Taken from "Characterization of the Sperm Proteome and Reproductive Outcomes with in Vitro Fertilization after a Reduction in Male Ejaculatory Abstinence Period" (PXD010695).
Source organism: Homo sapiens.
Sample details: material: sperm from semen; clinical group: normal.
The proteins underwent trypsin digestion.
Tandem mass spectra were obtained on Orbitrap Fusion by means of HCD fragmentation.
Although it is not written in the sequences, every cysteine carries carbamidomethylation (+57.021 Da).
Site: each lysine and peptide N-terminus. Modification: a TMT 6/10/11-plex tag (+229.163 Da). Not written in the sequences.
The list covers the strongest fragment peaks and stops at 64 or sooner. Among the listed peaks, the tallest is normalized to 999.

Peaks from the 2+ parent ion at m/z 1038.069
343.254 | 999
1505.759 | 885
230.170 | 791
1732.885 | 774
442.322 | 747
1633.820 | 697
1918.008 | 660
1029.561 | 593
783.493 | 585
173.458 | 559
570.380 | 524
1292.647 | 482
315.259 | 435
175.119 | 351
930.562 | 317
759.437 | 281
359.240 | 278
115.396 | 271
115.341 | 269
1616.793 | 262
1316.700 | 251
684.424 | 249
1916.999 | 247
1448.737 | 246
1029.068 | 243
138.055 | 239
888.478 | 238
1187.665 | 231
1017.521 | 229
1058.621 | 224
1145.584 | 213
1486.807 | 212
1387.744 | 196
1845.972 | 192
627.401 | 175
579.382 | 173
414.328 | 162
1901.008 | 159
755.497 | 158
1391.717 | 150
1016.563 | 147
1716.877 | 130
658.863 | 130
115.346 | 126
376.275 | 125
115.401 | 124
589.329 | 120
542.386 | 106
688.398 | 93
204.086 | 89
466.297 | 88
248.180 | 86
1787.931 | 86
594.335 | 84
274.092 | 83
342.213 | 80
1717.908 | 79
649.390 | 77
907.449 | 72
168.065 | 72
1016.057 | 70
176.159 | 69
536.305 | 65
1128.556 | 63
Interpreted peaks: 175.119 -> y1; 230.170 -> intact tag; 315.259 -> a1; 342.213 -> y3-NH3; 343.254 -> b1; 359.240 -> y3; 414.328 -> a2; 442.322 -> b2; 542.386 -> a3; 570.380 -> b3; 589.329 -> y5; 627.401 -> b4; 684.424 -> b5; 688.398 -> y6; 755.497 -> a6; 759.437 -> y7; 783.493 -> b6; 888.478 -> y8; 930.562 -> b7; 1017.521 -> y9; 1029.068 -> prec-H2O 2+; 1029.561 -> prec-NH3 2+; 1058.621 -> b8; 1128.556 -> y10-NH3; 1145.584 -> y10; 1187.665 -> b9; 1292.647 -> y11; 1316.700 -> b10; 1387.744 -> b11; 1391.717 -> y12; 1448.737 -> y13; 1486.807 -> b12; 1505.759 -> y14; 1616.793 -> y15-NH3; 1633.820 -> y15; 1732.885 -> y16; 1787.931 -> b15; 1901.008 -> b16
Proposed peptide: LVQGGVFQEEAVTEALR (prob. 0.99)
PTMs: only the fixed ones; Elemental formula: C89[13C]4H152N23[15N]O29; Calculated monoisotopic mass: 2074.1262 Da; Explained intensity: 75%; Bond coverage: 15 of 16; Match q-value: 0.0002; Protein: 5-oxoprolinase (OPLAH, O14841); Protein's organism: Homo sapiens; Observed mass: 2074.123 Da